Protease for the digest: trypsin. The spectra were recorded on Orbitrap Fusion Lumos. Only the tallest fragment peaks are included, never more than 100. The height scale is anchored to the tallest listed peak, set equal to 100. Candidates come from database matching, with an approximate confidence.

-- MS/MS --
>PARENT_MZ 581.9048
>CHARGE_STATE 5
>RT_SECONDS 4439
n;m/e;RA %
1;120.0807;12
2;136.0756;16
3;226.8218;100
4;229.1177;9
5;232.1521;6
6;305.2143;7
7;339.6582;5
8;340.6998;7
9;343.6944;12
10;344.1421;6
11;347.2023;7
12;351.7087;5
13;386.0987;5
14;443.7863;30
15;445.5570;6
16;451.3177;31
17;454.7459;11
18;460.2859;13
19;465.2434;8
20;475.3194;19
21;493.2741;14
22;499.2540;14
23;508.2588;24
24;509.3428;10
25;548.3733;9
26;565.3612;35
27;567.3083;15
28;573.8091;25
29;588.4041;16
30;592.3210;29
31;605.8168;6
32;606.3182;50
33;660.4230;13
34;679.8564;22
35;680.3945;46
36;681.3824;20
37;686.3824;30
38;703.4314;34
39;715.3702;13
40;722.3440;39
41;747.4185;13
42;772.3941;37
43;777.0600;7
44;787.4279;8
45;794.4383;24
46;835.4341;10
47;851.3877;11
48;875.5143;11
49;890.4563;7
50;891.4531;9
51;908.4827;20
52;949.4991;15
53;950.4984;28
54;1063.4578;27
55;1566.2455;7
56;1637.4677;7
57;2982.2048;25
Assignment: [+304.2071]-NHDTGVSPVFAGGVEYAITPEIATR (0.90)
Modified residues: a TMTpro tag on the N-terminus
Theoretical neutral mass: 2904.4942 Da
Mass error: -2.3 ppm
Intensity explained: 25%
Bond coverage: 9 of 24
Residues the ladder does not order: N1-T4, G5-S7, P8-V9, G12-I18, P20-E21, A23-R25
Peak annotations: 120.0807: imm. F, 136.0756: imm. Y, 305.2143: cleaved tag, 343.6944: y6^2, 347.2023: y3, 460.2859: y4, 499.2540: b7-18^2, 508.2588: b7^2, 606.3182: b9^2, 679.8564: b10^2, 686.3824: y6, 715.3702: b11^2, 772.3941: b4, 787.4279: y7